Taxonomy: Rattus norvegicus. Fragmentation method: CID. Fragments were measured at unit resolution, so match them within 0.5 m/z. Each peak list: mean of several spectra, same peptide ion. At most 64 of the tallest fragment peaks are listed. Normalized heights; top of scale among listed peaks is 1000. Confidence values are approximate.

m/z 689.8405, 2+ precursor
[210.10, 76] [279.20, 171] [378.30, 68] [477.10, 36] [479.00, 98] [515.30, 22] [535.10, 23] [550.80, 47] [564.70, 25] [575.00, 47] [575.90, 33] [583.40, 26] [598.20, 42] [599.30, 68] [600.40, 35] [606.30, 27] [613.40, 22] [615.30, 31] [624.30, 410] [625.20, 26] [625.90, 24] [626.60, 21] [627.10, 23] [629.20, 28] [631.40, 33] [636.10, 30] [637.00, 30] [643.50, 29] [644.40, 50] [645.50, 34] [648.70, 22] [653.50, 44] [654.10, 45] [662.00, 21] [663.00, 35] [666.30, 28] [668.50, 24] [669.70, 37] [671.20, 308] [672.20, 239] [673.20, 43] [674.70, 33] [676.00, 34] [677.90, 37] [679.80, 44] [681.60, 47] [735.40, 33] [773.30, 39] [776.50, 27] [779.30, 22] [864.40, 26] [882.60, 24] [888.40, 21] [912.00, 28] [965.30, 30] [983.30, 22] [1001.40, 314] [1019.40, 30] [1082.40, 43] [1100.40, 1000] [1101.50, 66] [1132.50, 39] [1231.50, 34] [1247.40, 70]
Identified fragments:
y2	279.20
y3	378.30
b5	515.30
y5	606.30
b6	644.40
y6	735.40
b7	773.30
y7	864.40
b8	888.40
b9	1001.40
b10-H2O	1082.40
b10	1100.40
b10 isotope	1101.50
Peptide call: DQGLTEEDIVFL (prob. 0.99)
Mods: none
Chemical formula: C61H95N13O23
Calculated mass: 1377.6664 Da
Matched intensity: 41%
From protein: Prostaglandin-H2 D-isomerase (Ptgds, P22057)
Species: Rattus norvegicus